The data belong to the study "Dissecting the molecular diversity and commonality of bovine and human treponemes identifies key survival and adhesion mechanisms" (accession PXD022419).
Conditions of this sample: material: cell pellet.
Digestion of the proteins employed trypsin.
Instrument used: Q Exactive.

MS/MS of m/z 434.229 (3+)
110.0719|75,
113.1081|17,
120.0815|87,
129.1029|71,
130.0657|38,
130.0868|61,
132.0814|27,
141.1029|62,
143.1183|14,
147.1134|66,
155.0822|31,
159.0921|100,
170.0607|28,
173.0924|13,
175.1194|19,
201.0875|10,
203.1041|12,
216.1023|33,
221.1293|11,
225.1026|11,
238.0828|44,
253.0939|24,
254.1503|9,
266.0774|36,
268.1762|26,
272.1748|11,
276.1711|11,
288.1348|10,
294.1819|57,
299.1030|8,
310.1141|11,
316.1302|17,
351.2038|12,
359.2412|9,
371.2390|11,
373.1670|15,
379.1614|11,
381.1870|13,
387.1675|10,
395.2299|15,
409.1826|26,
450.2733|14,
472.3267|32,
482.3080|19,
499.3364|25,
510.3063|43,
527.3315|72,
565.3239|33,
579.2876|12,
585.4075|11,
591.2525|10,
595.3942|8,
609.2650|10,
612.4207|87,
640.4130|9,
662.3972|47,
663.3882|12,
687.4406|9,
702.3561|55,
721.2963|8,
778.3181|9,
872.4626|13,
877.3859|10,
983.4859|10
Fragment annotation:
  110.0719 imm. H
  120.0815 imm. F
  129.1029 y1-H2O
  130.0868 y1-NH3
  147.1134 y1
  159.0921 imm. W
  272.1748 a2
  276.1711 y2-H2O
  294.1819 y2
  310.1141 int. HDG
  387.1675 int. WEA
  409.1826 int. VHDG
  450.2733 y4
  702.3561 y6
  872.4626 y8
  983.4859 y9-H2O
Suggested sequence: IWEAVHDGVFK - 99%
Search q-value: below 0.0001
Residues whose order the peaks leave open: I1-E3, A4-V5, H6-D7, G8-V9